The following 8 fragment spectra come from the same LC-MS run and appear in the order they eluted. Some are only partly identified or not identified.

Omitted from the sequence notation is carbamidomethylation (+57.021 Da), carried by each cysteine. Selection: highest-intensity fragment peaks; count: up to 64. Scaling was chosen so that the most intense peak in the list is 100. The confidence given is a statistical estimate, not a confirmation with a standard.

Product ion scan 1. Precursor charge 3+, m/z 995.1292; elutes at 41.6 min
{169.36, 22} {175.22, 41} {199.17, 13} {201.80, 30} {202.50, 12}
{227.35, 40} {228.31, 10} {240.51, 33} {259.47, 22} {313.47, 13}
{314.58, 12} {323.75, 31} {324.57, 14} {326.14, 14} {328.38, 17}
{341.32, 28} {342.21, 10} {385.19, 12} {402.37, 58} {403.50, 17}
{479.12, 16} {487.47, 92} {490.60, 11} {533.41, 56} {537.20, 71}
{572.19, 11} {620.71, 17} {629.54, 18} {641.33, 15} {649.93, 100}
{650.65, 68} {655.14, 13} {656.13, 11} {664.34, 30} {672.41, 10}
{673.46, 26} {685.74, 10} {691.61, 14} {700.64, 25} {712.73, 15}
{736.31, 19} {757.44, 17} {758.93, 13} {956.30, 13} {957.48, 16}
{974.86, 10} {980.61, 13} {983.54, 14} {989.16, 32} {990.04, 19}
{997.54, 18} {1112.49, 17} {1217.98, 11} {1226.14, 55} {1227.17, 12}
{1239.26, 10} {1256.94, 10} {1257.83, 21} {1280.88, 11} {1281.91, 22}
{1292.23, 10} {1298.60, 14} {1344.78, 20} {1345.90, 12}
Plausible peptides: {"DSSSRPETGPNESPAATPEVPTEEDARR isolated at M+1": 0.60, "DSSSRPETGPN[+0.9840]ESPAATPEVPTEEDARR": 0.10, "something unlisted": 0.30}
The extra dalton could be deamidation or an isotope peak.
Identified fragments (best match): y1 (175.22) | y3²⁺ (201.80) | y4²⁺ (259.47) | y5²⁺ (323.75) | y3 (402.37) | y3 isotope (403.50) | y8²⁺ (487.47) | b5 (533.41) | y9²⁺ (537.20) | b12²⁺ or y5-NH3 (629.54) | y11²⁺ (649.93) | y12²⁺ (700.64) | b19²⁺ (956.30) | p-H2O³⁺ (989.16) | b10-NH3 (997.54) | b12 (1257.83) | b13 (1344.78) | b13 isotope (1345.90)

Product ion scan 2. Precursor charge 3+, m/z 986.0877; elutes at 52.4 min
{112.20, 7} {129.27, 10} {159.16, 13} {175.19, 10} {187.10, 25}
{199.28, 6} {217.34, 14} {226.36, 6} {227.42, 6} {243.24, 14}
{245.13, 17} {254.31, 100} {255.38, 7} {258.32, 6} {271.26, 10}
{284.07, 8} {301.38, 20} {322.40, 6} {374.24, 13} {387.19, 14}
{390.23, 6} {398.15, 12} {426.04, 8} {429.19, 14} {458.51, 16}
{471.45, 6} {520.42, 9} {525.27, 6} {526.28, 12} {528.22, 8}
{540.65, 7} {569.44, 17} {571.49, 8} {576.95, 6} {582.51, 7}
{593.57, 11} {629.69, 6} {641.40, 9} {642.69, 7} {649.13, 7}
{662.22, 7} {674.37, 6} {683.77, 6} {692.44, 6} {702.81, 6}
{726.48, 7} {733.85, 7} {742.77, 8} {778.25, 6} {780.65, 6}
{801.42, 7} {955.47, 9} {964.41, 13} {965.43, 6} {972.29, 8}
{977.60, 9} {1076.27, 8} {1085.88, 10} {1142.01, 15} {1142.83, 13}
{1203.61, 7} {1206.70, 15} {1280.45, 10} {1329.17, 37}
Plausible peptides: {"GENPFEIQDHPQDQQ[+0.9840]IEGDEEDEEK": 0.20, "GENPFEIQDHPQDQ[+0.9840]QIEGDEEDEEK": 0.15, "GENPFEIQDHPQDQQIEGDEEDEEK isolated at M+1": 0.15, "GENPFEIQ[+0.9840]DHPQDQQIEGDEEDEEK": 0.15, "something unlisted": 0.35}
Identified fragments (best match): y1-H2O (129.27) | a2 (159.16) | b2 (187.10) | b3-NH3 (284.07) | y3-H2O (387.19) | b4 (398.15) | b8²⁺ (458.51) | y4 (520.42) | b5-NH3 (528.22) | y5 (649.13) | b6 (674.37) | y6 (778.25) | y18²⁺ (1085.88) | y19²⁺ (1142.01) | y20²⁺ (1206.70) | y21²⁺ (1280.45)

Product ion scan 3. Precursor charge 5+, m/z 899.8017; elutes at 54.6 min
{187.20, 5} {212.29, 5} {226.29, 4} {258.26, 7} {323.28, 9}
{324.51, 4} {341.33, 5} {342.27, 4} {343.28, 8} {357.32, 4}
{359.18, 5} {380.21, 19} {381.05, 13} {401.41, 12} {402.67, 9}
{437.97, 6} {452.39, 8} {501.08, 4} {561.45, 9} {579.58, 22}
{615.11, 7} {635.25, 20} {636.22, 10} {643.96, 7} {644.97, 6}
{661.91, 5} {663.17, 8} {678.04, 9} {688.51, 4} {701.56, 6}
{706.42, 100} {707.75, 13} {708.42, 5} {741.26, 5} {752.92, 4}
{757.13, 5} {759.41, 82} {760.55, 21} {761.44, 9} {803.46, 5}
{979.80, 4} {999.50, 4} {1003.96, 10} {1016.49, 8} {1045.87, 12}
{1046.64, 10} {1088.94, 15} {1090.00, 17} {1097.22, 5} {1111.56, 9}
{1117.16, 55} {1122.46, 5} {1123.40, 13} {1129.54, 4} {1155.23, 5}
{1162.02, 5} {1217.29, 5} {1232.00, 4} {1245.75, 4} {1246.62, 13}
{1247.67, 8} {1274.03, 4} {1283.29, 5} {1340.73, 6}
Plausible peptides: {"RADYEAPPQEAGVQCSCQHHAVWEEAQETLAADPTCPER isolated at M+1": 0.80, "RADYEAPPQ[+0.9840]EAGVQCSCQHHAVWEEAQETLAADPTCPER": 0.05, "something unlisted": 0.15}
The extra dalton could be deamidation or an isotope peak.
Identified fragments (best match): b3 (343.28) | y6²⁺ (380.21) | y3 (401.41) | b7²⁺ (402.67) | y7²⁺ (437.97) | y4 (561.45) | b10²⁺ (579.58) | b5 (635.25) | b5 isotope (636.22) | b6-H2O (688.51) | b6 (706.42) | b14²⁺ (757.13) | y6 (759.41) | y6 isotope (760.55) | b7 (803.46) | y9-NH3 (999.50) | y9 (1016.49) | b27³⁺ (1045.87) | b28³⁺ (1088.94) | y10-H2O (1111.56) | y10 (1129.54) | b22²⁺ (1246.62)

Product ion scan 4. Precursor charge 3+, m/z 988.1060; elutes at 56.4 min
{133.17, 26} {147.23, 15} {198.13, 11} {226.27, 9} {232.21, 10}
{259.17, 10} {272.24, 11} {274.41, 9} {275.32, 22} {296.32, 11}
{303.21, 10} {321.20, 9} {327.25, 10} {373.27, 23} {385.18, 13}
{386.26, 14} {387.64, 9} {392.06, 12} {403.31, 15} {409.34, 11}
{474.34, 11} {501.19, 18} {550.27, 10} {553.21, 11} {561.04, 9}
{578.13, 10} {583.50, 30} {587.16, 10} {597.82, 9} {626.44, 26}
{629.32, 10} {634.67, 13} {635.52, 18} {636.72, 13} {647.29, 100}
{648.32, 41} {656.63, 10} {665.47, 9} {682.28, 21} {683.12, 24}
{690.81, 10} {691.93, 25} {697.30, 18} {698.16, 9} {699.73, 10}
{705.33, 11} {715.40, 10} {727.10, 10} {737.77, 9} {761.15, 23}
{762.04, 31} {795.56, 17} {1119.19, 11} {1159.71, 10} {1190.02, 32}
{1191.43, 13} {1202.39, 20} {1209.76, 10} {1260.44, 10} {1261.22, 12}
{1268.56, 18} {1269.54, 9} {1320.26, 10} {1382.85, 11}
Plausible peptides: {"ASHLGSELGGTEELCCAAELDNPM[+15.9949]QQK isolated at M+1": 0.65, "ASHLGSELGGTEELCCAAELDN[+0.9840]PM[+15.9949]QQK": 0.10, "something unlisted": 0.25}
The extra dalton could be deamidation or an isotope peak.
Identified fragments (best match): y1 (147.23) | y2 (275.32) | b3 (296.32) | y3-NH3 (386.26) | y3 (403.31) | b4 (409.34) | y4 (550.27) | b6 (553.21) | y5-H2O (629.32) | y5 (647.29) | y5 isotope (648.32) | b7 (682.28) | b8 (795.56) | y10 (1190.02) | b13 (1268.56) | b13 isotope (1269.54)

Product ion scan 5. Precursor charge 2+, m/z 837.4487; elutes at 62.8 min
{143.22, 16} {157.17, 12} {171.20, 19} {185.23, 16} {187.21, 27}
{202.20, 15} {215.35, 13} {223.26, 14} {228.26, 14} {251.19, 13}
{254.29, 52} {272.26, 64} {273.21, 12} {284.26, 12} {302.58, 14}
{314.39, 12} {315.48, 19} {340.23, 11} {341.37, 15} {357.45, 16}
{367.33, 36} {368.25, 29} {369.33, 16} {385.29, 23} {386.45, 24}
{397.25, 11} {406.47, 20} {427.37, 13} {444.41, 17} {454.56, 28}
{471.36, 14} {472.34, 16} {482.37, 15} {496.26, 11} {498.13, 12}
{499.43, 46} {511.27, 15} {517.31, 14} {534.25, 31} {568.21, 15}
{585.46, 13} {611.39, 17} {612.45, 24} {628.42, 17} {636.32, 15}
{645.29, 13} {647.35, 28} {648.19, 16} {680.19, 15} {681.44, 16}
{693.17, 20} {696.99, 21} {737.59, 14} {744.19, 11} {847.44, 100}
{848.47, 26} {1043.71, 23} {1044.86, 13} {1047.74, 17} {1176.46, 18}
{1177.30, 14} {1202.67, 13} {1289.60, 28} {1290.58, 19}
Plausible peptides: {"AVTISGTPDAIIQ[+0.9840]CVK": 0.20, "AVTISGTPDAIIQCVK isolated at M+1": 0.10, "something unlisted": 0.70}
The extra dalton could be deamidation or an isotope peak.
Identified fragments (best match): a2 (143.22) | b2 (171.20) | y2-H2O (228.26) | b3-H2O (254.29) | b3 (272.26) | b4-H2O (367.33) | b4 (385.29) | a5 (444.41) | b5 (472.34) | b6-H2O (511.27) | y4-H2O (517.31) | b7-H2O (612.45) | y11 (1202.67) | y12 (1289.60) | y12 isotope (1290.58)

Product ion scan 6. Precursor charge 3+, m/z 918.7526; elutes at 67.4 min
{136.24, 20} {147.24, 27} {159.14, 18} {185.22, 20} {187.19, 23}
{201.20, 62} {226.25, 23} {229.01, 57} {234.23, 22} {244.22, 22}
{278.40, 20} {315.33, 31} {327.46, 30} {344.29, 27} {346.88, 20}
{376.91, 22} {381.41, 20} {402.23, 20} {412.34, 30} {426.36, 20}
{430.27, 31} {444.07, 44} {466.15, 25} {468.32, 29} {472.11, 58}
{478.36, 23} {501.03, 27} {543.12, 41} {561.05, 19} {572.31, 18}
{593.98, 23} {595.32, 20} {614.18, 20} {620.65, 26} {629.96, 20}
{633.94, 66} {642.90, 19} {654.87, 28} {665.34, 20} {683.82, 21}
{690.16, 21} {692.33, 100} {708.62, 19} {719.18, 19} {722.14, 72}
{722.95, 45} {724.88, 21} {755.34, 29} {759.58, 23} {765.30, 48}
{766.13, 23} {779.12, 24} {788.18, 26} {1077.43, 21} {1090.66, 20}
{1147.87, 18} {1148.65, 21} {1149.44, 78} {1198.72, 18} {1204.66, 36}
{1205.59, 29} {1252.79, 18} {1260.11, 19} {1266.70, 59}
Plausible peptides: {"ADQELM[+15.9949]TYSHDNIICGITSVSFSK with a sodium ion in place of a proton (+21.982 Da) (unlocalised)": 0.90}
Identified fragments: imm. Y (136.24) | y1 (147.24) | a2 (159.14) | b2 (187.19) | y2 (234.23) | b3 (315.33) | y3 (381.41) | b4 (444.07) | y4 (468.32) | b11²⁺ (665.34) | b12²⁺ (722.14) | y7 (755.34) | b13²⁺ (779.12) | y19-H2O²⁺ (1090.66) | y11 (1198.72)

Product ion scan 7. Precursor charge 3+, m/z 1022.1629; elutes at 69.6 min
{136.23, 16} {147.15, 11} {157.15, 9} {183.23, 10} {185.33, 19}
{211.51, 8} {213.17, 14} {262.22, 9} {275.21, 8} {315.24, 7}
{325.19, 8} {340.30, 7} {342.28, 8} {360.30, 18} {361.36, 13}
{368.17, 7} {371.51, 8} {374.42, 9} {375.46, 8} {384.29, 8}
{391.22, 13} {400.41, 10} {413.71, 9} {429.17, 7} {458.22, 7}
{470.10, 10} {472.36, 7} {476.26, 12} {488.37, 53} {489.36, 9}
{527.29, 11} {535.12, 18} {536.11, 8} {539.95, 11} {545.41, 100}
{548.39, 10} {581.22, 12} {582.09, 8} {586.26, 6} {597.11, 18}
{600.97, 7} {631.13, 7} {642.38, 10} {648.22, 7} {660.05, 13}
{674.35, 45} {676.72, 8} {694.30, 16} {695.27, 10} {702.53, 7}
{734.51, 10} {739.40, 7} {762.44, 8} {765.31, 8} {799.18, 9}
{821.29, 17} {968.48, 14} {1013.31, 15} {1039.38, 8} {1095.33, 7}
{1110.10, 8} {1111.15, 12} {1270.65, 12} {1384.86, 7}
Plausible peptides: {"THTLQLANTDPLYPDFSTTAN[+0.9840]NICIDK": 0.60, "THTLQLANTDPLYPDFSTTANNICIDK isolated at M+1": 0.25, "THTLQLANTDPLYPDFSTTANN[+0.9840]ICIDK": 0.10}
Identified fragments (best match): imm. Y (136.23) | y1 (147.15) | y2 (262.22) | b3 (340.30) | y4 (535.12) | y4 isotope (536.11) | b10²⁺ (548.39) | b5 (581.22) | b11²⁺ (597.11) | y5-NH3 (631.13) | y5 (648.22) | b6 (694.30) | y6 (762.44) | b7 (765.31) | y14²⁺ (799.18) | b10 (1095.33)

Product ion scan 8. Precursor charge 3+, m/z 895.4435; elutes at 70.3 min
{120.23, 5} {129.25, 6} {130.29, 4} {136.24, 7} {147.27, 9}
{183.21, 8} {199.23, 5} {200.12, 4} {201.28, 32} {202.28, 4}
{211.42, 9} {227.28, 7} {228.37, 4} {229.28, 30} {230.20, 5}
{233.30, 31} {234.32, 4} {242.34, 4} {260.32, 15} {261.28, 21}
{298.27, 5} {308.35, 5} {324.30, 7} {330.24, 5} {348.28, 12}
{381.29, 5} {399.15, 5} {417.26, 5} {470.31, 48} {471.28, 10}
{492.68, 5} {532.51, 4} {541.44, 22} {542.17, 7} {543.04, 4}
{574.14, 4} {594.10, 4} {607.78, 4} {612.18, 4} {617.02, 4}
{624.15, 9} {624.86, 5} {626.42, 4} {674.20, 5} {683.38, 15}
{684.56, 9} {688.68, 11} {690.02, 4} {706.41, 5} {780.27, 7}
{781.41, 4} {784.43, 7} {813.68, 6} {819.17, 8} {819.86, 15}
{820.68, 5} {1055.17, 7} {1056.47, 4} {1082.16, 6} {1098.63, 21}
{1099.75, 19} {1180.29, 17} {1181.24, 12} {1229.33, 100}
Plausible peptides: {"VEPYSSTAQVQFDEPEATGGVPILK plus a sodium ion in place of a proton (+21.982 Da), site not determined": 0.90}
Identified fragments: imm. F (120.23) | y1-H2O (129.25) | imm. Y (136.24) | y1 (147.27) | a2 (201.28) | b2 (229.28) | y2-H2O (242.34) | y2 (260.32) | a3 (298.27) | b3-H2O (308.35) | y4 (470.31) | y11²⁺ (541.44) | y12²⁺ (617.02) | y6 (626.42) | y7 (683.38) | y20²⁺ (1055.17) | y21²⁺ (1098.63) | y22²⁺ (1180.29)

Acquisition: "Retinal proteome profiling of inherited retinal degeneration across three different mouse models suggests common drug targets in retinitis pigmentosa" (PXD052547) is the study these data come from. The sample was obtained from Mus musculus. The sample: material: retina; genotype: RhoP23H/WT heterozygous; health: retinitis pigmentosa model (autosomal dominant). Digested with trypsin. Instrument used: Orbitrap Fusion Lumos. Fragmentation used: HCD. Fragment tolerance: 0.5 m/z.